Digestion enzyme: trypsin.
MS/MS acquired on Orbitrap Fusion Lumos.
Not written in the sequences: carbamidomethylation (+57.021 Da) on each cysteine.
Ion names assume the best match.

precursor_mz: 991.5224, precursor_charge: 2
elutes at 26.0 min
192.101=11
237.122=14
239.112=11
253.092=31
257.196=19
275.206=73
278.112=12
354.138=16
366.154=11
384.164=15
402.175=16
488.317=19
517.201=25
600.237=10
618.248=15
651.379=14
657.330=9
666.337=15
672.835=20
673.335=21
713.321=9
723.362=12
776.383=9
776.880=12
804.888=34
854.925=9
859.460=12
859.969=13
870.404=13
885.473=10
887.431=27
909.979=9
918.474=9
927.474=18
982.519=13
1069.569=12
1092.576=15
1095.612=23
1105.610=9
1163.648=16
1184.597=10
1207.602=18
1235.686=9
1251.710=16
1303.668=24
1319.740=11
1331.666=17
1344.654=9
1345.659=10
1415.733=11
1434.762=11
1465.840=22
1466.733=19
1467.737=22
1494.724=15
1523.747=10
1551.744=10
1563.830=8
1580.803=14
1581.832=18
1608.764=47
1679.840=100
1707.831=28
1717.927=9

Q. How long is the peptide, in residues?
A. Its length is 17 residues.

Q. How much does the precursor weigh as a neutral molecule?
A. 1981.030 Da, the result of (m/z minus 1.00728) times 2.

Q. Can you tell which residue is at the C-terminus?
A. Lysine, written K.

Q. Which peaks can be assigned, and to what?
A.
- a2, 237.122
- int(TH), 239.112
- int(HD), 253.092
- y2-18, 257.196
- y2, 275.206
- int(YGG), 278.112
- int(THD), 354.138
- b3-18, 384.164
- b3, 402.175
- y5, 488.317
- b4, 517.201
- b5-18, 600.237
- b5, 618.248
- y6, 651.379
- b11-18^2+, 657.330
- b11^2+, 666.337
- b6-18, 713.321
- b13^2+, 776.383
- b13^2+ isotope, 776.880
- b14^2+, 804.888
- y15^2+, 859.460
- y15^2+ isotope, 859.969
- b7-17, 870.404
- y8, 885.473
- b7, 887.431
- b16^2+, 918.474
- parent-18^2+, 982.519
- y10, 1095.612
- b10, 1184.597
- y11, 1251.710
- a11, 1303.668
- b11, 1331.666
- y13, 1465.840
- a12, 1466.733
- a12 isotope, 1467.737
- b12, 1494.724
- a13, 1523.747
- b13, 1551.744
- y14-17, 1563.830
- b14, 1608.764
- a15, 1679.840
- b15, 1707.831
- y15, 1717.927

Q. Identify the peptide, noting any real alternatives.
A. YTHDTIRPLSFYGGVKK
P(correct): 0.99

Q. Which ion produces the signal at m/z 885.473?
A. Peak m/z 885.473 -> y8: the last 8 residues (SFYGGVKK), charge 1+.

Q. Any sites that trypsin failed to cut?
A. Yes, 1; the enzyme did not cut after K16.